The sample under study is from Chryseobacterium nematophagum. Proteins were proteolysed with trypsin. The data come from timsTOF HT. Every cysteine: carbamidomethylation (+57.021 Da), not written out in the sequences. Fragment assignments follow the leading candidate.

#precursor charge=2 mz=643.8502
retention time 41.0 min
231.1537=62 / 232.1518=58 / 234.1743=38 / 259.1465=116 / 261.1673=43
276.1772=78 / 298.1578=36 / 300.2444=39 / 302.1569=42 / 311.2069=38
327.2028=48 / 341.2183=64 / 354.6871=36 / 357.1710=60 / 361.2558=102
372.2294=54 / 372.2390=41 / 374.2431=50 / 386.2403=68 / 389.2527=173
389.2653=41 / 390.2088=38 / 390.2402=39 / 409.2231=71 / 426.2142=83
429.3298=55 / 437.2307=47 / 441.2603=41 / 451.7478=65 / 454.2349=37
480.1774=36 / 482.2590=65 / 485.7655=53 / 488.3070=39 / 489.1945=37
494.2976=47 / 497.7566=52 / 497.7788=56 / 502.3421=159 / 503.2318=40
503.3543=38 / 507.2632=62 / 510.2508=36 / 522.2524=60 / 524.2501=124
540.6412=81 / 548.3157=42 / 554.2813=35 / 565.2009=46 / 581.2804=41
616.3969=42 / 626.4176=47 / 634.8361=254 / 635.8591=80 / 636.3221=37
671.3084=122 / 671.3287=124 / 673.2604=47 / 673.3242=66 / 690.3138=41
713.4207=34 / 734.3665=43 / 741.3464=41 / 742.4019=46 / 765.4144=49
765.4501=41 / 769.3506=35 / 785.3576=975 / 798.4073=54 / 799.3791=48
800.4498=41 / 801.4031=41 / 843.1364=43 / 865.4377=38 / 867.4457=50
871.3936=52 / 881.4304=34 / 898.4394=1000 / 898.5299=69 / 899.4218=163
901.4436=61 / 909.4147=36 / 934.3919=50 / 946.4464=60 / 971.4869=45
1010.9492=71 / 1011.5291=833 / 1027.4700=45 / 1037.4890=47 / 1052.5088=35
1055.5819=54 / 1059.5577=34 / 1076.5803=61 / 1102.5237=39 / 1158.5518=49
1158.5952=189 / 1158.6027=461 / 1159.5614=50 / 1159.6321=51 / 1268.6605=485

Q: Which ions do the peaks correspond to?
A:
ion	m/z
y(4)+	524.2501
y(5)+ +F	671.3084
y(6)+ +N	785.3576
y(7)+ +I	898.4394
y(8)+ +I	1011.5291
y(9)+ +F	1158.5952
b(3)+ +KFI	389.2527
b(4)+ +I	502.3421
y(7)-NH3+	881.4304
y(8)-NH3++	497.7566
b(2)-NH3+	259.1465
b(3)-NH3+	372.2294
a(3)+	361.2558
p-H2O++	634.8361
IIN internal	341.2183
FII internal	374.2431

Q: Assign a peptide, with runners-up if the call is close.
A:
1. KFIINFYEGR (prob. 99%)

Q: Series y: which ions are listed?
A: y4, y5, y6, y7, y8 and y9.

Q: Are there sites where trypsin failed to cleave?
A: Number missed: 1, directly after K1.